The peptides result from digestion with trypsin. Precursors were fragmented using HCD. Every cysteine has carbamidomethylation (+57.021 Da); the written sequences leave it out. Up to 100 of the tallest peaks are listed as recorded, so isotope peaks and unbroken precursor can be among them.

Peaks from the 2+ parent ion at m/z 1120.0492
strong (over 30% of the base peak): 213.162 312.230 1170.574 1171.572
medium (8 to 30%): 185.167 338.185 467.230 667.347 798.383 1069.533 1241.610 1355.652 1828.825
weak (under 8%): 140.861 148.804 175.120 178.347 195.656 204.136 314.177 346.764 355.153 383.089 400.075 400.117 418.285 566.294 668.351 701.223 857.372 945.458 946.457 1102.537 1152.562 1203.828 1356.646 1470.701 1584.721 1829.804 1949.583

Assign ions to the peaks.
175.120 -> y1, 185.167 -> a2, 213.162 -> b2, 312.230 -> b3, 314.177 -> int. VVD, 338.185 -> y2, 467.230 -> y3, 566.294 -> y4, 667.347 -> y5, 668.351 -> y5 isotope, 798.383 -> y6, 945.458 -> y7, 946.457 -> y7 isotope, 1069.533 -> b10, 1152.562 -> y9-H2O, 1170.574 -> y9, 1171.572 -> y9 isotope, 1241.610 -> y10, 1355.652 -> y11, 1356.646 -> y11 isotope, 1584.721 -> y13

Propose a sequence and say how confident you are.
VIVVDENDNAPQFMTVEYR (0.99)

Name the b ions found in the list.
b2, b3 and b10.

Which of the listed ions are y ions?
y1, y2, y3, y4, y5, y6, y7, y9, y10, y11 and y13.

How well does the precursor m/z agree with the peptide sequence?
The calculated m/z equals 1120.0386; accordingly, the error equals +9.4 ppm.